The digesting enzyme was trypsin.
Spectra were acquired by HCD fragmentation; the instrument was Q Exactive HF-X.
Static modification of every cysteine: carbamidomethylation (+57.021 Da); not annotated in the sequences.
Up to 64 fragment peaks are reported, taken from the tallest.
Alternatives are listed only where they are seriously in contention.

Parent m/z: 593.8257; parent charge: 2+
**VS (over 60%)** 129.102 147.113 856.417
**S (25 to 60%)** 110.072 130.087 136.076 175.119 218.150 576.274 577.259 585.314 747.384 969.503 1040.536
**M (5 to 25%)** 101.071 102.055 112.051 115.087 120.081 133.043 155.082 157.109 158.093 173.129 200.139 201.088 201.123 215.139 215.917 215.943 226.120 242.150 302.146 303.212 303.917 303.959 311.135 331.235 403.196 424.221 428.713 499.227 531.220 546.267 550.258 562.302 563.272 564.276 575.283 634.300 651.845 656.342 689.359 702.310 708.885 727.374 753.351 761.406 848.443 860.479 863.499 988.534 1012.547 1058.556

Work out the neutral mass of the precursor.
1185.637 Da, from (m/z − 1.00728) × 2.

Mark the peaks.
147.113 y1 +K, 218.150 y2 +A, 331.235 y3 +L, 656.342 b5, 727.374 b6 +A, 856.417 b7 +E, 428.713 b7++, 969.503 b8 +L, 1040.536 b9 +A, 129.102 y1-H2O, 130.087 y1-NH3, 200.139 y2-H2O, 201.123 y2-NH3, 1012.547 a9, 585.314 precursor-NH3++, 101.071 Imm-Q, 102.055 Imm-E

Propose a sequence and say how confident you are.
RQELEAELAK (prob. 0.99)

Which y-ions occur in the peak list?
y1, y2 and y3.

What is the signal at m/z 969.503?
For m/z 969.503, the assignment is b8: the first 8 residues (RQELEAEL), charge 1+.